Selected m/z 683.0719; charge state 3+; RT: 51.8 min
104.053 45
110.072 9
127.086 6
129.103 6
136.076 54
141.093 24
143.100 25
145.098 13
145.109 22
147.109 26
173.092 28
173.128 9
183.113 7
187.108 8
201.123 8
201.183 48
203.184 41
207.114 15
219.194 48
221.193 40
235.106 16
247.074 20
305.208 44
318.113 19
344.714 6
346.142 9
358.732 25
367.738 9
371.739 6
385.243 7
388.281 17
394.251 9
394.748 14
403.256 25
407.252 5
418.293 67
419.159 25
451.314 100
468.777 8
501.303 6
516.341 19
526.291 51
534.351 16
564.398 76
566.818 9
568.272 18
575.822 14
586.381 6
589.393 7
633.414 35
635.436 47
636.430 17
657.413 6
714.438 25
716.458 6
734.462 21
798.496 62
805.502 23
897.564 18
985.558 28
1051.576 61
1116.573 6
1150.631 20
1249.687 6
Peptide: K(+304.21)TVTAMDVVYALK(+304.21) (highly likely) or (+304.21)-KTVTAMDVVYALK(+304.21) (less likely)
Localization is not certain.
Molecular formula: C79[13C]14H159N21[15N]2O25S | Monoisotopic mass: 2046.2009 Da | Precursor error: -3.4 ppm | Explained intensity: 62% | Bonds covered: 11 of 12 | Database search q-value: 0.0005 | Neutral mass: 2046.194 Da
Fragment assignments for the leading candidate:
mz,ion
451.314,y1 +K(+304.21)
564.398,y2 +L
635.436,y3 +A
798.496,y4 +Y
897.564,y5 +V
534.351,b2 +K(+304.21)T
633.414,b3 +V
734.462,b4 +T
367.738,b4^2
805.502,b5 +A
403.256,b5^2
468.777,b6^2 +M
1051.576,b7 +D
526.291,b7^2
1150.631,b8 +V
575.822,b8^2
1249.687,b9 +V
516.341,b2-18
716.458,b4-18
358.732,b4-18^2
394.251,b5-18^2
394.748,b5-17^2
566.818,b8-18^2
173.092,int(TA)
173.128,int(TV-28)
183.113,int(TV-18)
201.123,int(TV)
235.106,int(YA)
247.074,int(MD)
346.142,int(MDV)
419.159,int(TAMD)
104.053,Imm-M
136.076,Imm-Y
305.208,tag ion

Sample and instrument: Cleavage enzyme: trypsin. The measurements were made on Q Exactive.